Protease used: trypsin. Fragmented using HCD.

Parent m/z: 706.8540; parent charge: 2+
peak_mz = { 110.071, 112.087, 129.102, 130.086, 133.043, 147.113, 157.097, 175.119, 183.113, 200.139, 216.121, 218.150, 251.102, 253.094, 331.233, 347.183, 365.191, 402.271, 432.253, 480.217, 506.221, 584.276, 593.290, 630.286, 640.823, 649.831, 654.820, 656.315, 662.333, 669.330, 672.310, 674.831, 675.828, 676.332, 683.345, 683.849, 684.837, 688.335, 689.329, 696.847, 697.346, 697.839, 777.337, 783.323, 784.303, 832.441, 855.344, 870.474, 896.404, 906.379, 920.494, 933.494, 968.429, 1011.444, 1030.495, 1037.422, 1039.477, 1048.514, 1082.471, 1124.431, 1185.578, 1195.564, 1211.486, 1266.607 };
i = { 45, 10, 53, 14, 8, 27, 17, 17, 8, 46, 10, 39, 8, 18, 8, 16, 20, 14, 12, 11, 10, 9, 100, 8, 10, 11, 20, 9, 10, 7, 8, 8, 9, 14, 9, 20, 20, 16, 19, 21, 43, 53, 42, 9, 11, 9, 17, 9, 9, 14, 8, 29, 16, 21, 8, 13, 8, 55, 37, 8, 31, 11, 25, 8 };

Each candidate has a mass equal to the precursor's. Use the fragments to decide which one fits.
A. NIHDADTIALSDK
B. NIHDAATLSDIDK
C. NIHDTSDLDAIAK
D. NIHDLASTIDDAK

Option C.

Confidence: very strong
Assignments: y1 147.113, y2 218.150, y3 331.233, y4 402.271, y8 832.441, y9 933.494, y10 1048.514, y11 1185.578, y11^2 593.290, y12^2 649.831, b3 365.191, b4 480.217, b7 783.323, b8 896.404, b9 1011.444, b9^2 506.221, b10 1082.471, b11 1195.564, b12 1266.607, y1-H2O 129.102, y1-NH3 130.086, y10-H2O 1030.495, y11-H2O^2 584.276, y12-H2O^2 640.823, b3-H2O 347.183, a2 200.139, prec-H2O^2 697.839, int. HD 253.094, immonium H 110.071